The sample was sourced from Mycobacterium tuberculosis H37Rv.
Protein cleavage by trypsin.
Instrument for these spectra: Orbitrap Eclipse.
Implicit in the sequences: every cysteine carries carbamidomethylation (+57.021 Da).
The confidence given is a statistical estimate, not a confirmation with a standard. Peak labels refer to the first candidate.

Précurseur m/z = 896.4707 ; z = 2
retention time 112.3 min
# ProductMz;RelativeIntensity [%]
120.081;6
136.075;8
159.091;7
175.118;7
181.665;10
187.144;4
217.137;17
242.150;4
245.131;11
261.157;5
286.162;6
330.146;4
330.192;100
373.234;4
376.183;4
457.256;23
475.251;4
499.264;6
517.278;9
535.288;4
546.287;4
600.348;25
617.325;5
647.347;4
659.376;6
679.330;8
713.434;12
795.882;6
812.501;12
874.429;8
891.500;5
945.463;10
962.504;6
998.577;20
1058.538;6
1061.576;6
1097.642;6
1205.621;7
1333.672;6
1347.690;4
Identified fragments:
* 261.157 = y2 +NK
* 376.183 = y3 +D
* 475.251 = y4 +V
* 546.287 = y5 +A
* 617.325 = y6 +A
* 874.429 = y9 +DAA
* 945.463 = y10 +A
* 1058.538 = y11 +L
* 1205.621 = y12 +F
* 1333.672 = y14 +GA
* 245.131 = b2 +MI
* 217.137 = a2
* 242.150 = int. AAV
* 120.081 = immonium F
Plausible peptides: {"MILTGAFLADAAAAVDNK": "secure"}
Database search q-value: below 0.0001 | Source protein: Conserved protein (Rv3747, O69714) | Measured neutral mass: 1790.927 Da | Order not fixed by the main ion series: M1-I2, L3-T4, G5-A6, D10-A12, N17-K18